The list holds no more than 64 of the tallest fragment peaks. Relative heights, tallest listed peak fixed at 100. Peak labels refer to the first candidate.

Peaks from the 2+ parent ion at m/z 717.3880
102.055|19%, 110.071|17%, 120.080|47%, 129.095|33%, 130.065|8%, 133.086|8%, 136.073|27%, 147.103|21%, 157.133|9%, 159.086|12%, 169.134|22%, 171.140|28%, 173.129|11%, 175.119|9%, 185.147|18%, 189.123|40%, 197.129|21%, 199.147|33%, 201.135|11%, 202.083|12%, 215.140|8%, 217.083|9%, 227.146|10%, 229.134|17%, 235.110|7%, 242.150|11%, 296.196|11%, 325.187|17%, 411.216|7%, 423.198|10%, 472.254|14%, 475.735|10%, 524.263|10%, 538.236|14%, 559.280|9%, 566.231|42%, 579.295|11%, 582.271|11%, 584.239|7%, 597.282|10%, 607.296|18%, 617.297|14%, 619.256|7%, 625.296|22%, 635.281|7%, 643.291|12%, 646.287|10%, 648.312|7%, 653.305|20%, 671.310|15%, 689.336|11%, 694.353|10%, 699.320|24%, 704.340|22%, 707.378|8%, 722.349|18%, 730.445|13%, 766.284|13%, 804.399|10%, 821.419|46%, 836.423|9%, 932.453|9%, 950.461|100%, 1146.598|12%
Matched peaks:
mz,ion
189.123,y(2) +VA
325.187,b(3) +NPL
472.254,b(4) +F
722.349,b(6) +SY
821.419,b(7) +V
950.461,b(8) +E
704.340,b(6)-H2O
804.399,b(7)-NH3
932.453,b(8)-H2O
694.353,a(6)
296.196,internal PVV
707.378,internal PLFSYV
102.055,imm(E)
120.080,imm(F)
136.073,imm(Y)
Best candidate: NPLFSYVEPVVVA (99%)
Modified residues: none; Formula: C69H104N14O19; Theoretical neutral mass: 1432.7602 Da; Bond coverage: 6 of 12; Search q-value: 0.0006; Precursor neutral mass: 1432.761 Da; Order not shown by the fragments: N1-L3, S5-Y6, P9-V11, V12-A13

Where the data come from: For digestion, trypsin was used.